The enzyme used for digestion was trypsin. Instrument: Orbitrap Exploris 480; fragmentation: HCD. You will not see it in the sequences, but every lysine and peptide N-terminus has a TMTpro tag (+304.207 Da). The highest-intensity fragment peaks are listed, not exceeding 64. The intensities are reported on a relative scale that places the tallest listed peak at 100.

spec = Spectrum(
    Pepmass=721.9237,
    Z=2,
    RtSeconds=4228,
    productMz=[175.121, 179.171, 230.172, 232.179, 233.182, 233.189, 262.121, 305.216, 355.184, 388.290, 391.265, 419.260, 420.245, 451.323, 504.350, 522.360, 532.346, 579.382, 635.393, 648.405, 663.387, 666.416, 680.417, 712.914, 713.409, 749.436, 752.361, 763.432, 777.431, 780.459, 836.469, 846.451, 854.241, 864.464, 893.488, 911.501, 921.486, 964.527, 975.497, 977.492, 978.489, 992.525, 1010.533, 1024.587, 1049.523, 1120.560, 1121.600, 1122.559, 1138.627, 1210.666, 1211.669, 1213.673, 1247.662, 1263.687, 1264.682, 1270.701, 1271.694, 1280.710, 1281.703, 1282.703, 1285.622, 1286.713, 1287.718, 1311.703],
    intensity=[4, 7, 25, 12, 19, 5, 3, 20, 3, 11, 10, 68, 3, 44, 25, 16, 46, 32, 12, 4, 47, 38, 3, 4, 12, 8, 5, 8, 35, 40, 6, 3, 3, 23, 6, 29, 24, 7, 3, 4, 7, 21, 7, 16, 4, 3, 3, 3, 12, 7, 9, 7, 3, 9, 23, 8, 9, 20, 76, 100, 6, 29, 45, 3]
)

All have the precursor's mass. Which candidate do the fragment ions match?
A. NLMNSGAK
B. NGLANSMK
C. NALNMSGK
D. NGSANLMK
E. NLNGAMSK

A: NLMNSGAK. Matched b and y fragment ions: 14 for A, 4 for B, 4 for C, 4 for D and 6 for E.

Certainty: very strong
What each peak is:
| m/z | ion |
|---|---|
| 451.323 | y1 |
| 522.360 | y2 |
| 579.382 | y3 |
| 666.416 | y4 |
| 780.459 | y5 |
| 911.501 | y6 |
| 1024.587 | y7 |
| 419.260 | b1 |
| 532.346 | b2 |
| 663.387 | b3 |
| 777.431 | b4 |
| 864.464 | b5 |
| 921.486 | b6 |
| 992.525 | b7 |
| 648.405 | y4-H2O |
| 763.432 | y5-NH3 |
| 893.488 | y6-H2O |
| 846.451 | b5-H2O |
| 975.497 | b7-NH3 |
| 391.265 | a1 |
| 504.350 | a2 |
| 635.393 | a3 |
| 749.436 | a4 |
| 836.469 | a5 |
| 964.527 | a7 |
| 712.914 | precursor-H2O 2+ |
| 713.409 | precursor-NH3 2+ |
| 305.216 | intact tag |